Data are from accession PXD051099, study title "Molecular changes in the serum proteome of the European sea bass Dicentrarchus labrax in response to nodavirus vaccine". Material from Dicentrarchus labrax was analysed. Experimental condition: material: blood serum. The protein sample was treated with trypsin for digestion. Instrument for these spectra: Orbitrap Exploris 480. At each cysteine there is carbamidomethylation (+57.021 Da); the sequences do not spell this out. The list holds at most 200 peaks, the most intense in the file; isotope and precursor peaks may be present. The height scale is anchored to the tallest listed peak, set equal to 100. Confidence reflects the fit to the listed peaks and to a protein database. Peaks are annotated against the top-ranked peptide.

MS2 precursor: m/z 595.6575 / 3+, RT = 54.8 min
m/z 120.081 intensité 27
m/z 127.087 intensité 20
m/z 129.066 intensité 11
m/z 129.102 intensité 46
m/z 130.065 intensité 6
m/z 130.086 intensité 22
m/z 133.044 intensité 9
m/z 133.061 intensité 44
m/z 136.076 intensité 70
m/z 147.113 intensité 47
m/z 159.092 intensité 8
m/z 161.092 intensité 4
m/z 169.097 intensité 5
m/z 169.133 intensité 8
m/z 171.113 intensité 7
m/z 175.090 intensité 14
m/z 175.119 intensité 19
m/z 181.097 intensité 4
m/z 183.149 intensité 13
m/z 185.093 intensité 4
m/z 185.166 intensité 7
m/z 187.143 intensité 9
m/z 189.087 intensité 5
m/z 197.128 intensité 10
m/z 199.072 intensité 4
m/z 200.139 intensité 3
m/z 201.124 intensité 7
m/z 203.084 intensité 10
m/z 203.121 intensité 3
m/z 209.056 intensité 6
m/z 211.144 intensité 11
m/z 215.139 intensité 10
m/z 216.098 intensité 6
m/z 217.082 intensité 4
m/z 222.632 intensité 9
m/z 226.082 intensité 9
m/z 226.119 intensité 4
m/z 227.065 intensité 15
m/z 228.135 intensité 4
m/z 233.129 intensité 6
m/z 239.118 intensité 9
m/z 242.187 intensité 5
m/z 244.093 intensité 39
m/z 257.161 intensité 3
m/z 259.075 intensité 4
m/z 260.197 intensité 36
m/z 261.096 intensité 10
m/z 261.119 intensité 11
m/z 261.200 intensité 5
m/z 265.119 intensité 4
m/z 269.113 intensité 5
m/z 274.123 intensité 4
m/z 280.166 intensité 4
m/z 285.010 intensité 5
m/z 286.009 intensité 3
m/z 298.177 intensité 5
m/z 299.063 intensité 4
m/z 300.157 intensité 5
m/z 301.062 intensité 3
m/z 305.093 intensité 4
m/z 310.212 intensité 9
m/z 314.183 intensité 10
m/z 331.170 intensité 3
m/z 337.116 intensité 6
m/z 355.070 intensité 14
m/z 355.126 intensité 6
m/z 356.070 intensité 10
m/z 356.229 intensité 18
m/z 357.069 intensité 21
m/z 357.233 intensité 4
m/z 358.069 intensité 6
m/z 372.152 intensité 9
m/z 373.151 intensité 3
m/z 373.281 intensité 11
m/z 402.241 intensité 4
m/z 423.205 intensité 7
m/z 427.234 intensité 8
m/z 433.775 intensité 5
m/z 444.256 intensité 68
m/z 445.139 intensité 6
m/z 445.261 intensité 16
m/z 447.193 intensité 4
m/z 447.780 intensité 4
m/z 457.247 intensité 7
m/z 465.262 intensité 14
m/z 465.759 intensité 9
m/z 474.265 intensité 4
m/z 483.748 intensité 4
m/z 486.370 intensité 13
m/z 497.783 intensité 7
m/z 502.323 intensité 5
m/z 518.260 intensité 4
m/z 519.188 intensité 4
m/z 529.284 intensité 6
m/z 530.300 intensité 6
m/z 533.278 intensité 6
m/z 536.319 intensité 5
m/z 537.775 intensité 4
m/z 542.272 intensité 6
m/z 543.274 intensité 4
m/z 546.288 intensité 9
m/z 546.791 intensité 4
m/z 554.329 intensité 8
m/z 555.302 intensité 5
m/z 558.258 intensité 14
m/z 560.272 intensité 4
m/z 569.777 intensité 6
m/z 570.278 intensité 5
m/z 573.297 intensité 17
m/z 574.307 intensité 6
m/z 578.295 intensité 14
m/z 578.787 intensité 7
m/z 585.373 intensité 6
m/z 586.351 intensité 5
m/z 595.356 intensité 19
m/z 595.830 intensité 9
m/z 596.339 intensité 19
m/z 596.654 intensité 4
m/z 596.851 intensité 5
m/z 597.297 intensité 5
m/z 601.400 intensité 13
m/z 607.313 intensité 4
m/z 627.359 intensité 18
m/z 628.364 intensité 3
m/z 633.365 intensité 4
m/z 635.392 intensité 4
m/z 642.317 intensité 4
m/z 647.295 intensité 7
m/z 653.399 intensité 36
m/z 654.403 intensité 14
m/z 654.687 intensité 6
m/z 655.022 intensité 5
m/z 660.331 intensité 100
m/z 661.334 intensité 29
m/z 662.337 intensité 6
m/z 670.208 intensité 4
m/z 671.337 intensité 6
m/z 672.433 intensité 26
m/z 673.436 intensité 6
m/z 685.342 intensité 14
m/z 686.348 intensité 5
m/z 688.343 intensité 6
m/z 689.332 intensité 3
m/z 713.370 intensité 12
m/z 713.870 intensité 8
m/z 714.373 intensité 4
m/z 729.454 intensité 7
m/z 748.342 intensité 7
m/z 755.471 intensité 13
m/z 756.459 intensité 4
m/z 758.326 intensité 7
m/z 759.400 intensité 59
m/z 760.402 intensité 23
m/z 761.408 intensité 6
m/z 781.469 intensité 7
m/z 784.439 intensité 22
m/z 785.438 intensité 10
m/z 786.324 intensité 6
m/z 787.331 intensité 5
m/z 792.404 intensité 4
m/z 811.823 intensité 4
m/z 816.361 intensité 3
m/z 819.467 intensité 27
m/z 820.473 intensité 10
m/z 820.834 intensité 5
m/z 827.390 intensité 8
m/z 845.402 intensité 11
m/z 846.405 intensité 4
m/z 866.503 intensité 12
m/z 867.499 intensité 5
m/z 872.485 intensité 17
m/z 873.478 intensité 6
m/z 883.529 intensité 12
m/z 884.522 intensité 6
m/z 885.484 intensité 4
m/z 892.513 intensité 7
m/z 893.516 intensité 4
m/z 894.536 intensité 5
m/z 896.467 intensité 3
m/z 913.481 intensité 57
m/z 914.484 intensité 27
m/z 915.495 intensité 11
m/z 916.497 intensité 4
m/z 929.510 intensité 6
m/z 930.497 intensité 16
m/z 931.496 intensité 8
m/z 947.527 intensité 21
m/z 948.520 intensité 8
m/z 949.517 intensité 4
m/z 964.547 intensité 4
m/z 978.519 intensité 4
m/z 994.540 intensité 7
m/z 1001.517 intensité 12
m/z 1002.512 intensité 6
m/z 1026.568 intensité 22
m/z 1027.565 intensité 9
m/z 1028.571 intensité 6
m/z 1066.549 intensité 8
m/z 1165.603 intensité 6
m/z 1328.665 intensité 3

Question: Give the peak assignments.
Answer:
b2-H2O(2+)	120.081
y1	175.119
y4(2+)	222.632
b2	257.161
VPT-H2O internal	280.166
VPT internal	298.177
b3	356.229
b3 isotope	357.233
y4-NH3	427.234
y4	444.256
y4 isotope	445.261
b8(2+)	457.247
b5-H2O	536.319
b5	554.329
PTVME internal	558.258
y5	573.297
y11-H2O(2+)	607.313
b6-H2O	635.392
y6-H2O	642.317
b6	653.399
b6 isotope	654.403
y6	660.331
y6 isotope	661.334
y6 2nd isotope	662.337
y7	759.400
y7 isotope	760.402
y7 2nd isotope	761.408
b7	784.439
b7 isotope	785.438
y8	872.485
a8	885.484
b8	913.481
b8 isotope	914.484
b8 2nd isotope	915.495
b8 3rd isotope	916.497
b9	1026.568
b9 isotope	1027.565
b9 2nd isotope	1028.571

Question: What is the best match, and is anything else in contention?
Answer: KQVPTVMEIVSEPATR (99%)
Probable co-eluting peptide: DQQM(+15.99)ADLILK, 2+, precursor 595.81. Ions: y1 147.113, b2 244.093, y2 260.197, b3 372.152, y3 373.281, b4 519.188, y6 672.433, y7 819.467, y8 947.527